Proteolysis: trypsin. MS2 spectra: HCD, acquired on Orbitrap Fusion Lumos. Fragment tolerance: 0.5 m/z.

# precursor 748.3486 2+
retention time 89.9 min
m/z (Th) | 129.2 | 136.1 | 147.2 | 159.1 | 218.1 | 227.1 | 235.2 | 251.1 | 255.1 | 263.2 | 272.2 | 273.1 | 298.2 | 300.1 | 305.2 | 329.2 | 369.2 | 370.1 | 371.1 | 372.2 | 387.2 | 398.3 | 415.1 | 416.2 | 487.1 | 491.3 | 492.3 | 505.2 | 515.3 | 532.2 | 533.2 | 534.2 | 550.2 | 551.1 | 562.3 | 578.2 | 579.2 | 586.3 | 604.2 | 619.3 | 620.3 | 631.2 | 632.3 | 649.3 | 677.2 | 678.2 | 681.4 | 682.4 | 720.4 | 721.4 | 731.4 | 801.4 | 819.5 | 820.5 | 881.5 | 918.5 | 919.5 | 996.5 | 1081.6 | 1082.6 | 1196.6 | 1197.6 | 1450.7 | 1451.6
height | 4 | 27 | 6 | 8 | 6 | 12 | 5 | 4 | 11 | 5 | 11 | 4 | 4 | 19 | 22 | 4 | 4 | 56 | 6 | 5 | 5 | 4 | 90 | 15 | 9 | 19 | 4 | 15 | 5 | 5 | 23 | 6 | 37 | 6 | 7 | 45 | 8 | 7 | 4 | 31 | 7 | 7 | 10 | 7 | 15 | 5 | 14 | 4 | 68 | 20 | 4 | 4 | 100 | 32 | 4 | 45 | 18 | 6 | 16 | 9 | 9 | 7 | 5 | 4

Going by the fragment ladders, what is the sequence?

The precursor is at m/z 748.3486, its charge is 2+, and its neutral mass is 1494.683 Da.

y series, C-terminal end first, starting from the mass of water plus a proton (19.018):
y1 147.2: +128.2 = K/Q
y2 218.1: +70.9 = A
y3 305.2: +87.1 = S
y4 491.3: +186.1 = W
y5 562.3: +71.0 = A
y6 619.3: +57.0 = G
y7 720.4: +101.1 = T
y8 819.5: +99.1 = V
y9 918.5: +99.0 = V
y10 1081.6: +163.1 = Y
y11 1196.6: +115.0 = D
End of the y ladder to MH+: 299.1 = tentatively A + C(+125.05), or L/I + W, order unknown

The b series is read from the N-terminus and starts from a proton (1.007):
b2 300.1: +299.1 = tentatively A + C(+125.05), or L/I + W, order unknown
b3 415.1: +115.0 = D
b4 578.2: +163.1 = Y
b5 677.2: +99.0 = V

Putting the steps together: (299.1 Da)DYVVTGAWSA(K/Q). This is not a full sequence.

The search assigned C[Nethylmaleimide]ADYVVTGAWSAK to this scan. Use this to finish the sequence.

299.1 = C[Nethylmaleimide]A (calculated 299.094)
Calculated mass 1494.681 Da; observed 1494.683 Da.

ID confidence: 0.99
Assigned peaks: 129.2 = y1-H2O+, 136.1 = Imm-Y, 147.2 = y1+, 159.1 = Imm-W, 218.1 = y2+, 272.2 = a2+, 300.1 = b2+, 305.2 = y3+, 387.2 = a3+, 415.1 = b3+, 416.2 = b3+ isotope, 491.3 = y4+, 492.3 = y4+ isotope, 550.2 = a4+, 562.3 = y5+, 578.2 = b4+, 579.2 = b4+ isotope, 619.3 = y6+, 620.3 = y6+ isotope, 649.3 = a5+, 677.2 = b5+, 678.2 = b5+ isotope, 720.4 = y7+, 721.4 = y7+ isotope, 801.4 = y8-H2O+, 819.5 = y8+, 820.5 = y8+ isotope, 918.5 = y9+, 919.5 = y9+ isotope, 1081.6 = y10+, 1082.6 = y10+ isotope, 1196.6 = y11+, 1197.6 = y11+ isotope